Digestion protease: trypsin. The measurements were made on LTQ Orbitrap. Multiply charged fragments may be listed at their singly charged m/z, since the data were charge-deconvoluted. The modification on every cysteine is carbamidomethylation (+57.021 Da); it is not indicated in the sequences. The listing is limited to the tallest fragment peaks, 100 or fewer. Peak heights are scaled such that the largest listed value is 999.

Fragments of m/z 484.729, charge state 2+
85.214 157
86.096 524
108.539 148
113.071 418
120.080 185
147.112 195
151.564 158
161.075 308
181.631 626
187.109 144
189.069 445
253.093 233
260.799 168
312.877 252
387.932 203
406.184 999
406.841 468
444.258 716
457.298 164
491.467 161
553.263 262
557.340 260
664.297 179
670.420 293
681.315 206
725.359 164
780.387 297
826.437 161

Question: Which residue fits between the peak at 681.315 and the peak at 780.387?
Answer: Observed 99.072, residue mass 99.068, matched to valine (V).

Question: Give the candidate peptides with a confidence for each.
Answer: GMVQGFSDK
Confidence in the match: high, 99%

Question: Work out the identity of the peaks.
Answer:
189.069  b(2)
161.075  a(2)
780.387  y(7)
553.263  y(5)
681.315  y(6)
147.112  y(1)
120.080  immonium F
664.297  y(6)-NH3

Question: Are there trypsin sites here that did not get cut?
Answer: None were missed.